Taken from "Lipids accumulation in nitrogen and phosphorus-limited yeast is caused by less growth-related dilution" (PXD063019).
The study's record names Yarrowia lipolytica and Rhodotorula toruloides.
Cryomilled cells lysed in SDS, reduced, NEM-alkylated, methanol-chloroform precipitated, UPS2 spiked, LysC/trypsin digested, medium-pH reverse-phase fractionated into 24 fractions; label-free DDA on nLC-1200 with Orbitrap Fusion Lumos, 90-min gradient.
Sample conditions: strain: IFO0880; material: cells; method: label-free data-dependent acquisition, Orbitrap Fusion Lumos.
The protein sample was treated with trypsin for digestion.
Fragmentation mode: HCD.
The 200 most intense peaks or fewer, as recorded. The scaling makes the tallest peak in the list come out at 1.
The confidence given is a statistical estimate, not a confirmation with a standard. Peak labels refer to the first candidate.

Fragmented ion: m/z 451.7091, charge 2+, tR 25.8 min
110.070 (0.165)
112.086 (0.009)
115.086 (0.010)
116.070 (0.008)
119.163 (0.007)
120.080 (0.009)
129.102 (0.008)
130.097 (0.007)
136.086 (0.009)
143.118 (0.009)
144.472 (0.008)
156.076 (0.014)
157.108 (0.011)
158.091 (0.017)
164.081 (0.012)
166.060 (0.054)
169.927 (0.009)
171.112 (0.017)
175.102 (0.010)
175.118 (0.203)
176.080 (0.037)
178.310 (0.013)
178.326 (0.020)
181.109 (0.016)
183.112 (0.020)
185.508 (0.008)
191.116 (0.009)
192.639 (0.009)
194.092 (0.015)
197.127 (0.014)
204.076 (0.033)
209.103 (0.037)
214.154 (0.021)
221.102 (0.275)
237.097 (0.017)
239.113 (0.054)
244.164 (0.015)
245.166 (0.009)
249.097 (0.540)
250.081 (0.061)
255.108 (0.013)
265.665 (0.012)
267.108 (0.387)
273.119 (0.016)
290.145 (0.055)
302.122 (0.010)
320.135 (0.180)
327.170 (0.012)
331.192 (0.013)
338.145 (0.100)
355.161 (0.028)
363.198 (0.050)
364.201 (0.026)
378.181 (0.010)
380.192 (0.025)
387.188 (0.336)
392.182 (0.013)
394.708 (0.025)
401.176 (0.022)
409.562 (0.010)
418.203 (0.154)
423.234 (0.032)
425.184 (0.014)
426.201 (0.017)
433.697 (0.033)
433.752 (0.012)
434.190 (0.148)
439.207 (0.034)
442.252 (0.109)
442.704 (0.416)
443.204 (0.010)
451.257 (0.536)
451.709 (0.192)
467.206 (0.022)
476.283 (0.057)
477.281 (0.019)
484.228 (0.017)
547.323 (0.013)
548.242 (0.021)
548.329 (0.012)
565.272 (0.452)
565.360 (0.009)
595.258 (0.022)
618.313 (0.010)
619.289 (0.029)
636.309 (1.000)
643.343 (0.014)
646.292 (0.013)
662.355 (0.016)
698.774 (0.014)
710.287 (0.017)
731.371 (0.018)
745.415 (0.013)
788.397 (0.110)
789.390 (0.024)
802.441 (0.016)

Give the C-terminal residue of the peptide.
Arginine (R).

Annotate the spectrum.
110.070: H immonium; 112.086: R-17 immonium; 120.080: F immonium; 157.108: y1-18; 158.091: y1-17; 175.118: y1; 181.109: internal-HA-28; 209.103: internal-HA; 239.113: a2; 249.097: b2-18; 267.108: b2; 273.119: y2-17; 290.145: y2; 320.135: b3-18; 338.145: b3; 378.181: y6-18^2; 387.188: y6^2; 401.176: y3-17; 418.203: y3; 442.704: prec-18^2; 443.204: prec-18^2 M+1; 451.709: prec^2; 467.206: b4-18; 484.228: internal-HAFQ; 548.242: y4-17; 565.272: y4; 595.258: b5-18; 636.309: y5; 710.287: b6-18

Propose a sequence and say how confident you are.
EHAFQDR - 99%

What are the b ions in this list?
b2 and b3.

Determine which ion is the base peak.
m/z 636.309 is due to y5, that is, the last 5 residues (AFQDR), charge 1+.

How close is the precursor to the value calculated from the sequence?
The computed m/z is 451.7094; the error is therefore -0.6 ppm.

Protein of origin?
Actin-related protein Arp4p (FGENESH: predicted gene_12.197, A0A0K3CSL1, Rhodotorula toruloides), residues 91 to 97 (other genes whose proteins hold it: 3).